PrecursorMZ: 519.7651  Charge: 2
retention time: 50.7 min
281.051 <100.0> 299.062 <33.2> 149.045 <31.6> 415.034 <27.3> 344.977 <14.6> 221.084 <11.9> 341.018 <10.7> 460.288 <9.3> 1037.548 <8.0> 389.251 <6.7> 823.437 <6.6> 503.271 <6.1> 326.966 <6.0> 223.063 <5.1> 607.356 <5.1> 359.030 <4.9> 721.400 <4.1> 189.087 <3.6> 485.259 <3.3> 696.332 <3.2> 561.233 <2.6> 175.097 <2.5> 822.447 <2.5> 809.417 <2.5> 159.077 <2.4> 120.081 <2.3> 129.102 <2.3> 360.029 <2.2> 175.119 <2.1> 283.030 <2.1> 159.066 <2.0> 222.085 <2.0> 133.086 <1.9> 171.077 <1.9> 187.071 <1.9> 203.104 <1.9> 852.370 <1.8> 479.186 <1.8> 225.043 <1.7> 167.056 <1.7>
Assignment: ESTNFATLR - fairly high
Modifications: none
Monoisotopic mass: 1037.5142 Da
Precursor mass error: +1.4 ppm
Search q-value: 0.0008
Protein's organism: Homo sapiens
Peak assignments:
- 120.081: imm. F
- 175.119: y1
- 189.087: a2
- 389.251: y3
- 460.288: y4
- 561.233: b5-H2O
- 607.356: y5
- 721.400: y6
- 822.447: y7

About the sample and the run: Species: Homo sapiens. Experimental condition: material: primary tumor tissue (colon); clinical group: colorectal adenocarcinoma; extract: HLA class I peptides (W6/32 immunoprecipitation). Take into account that no protease digestion was applied to these peptides. The spectra were recorded on Orbitrap Ascend.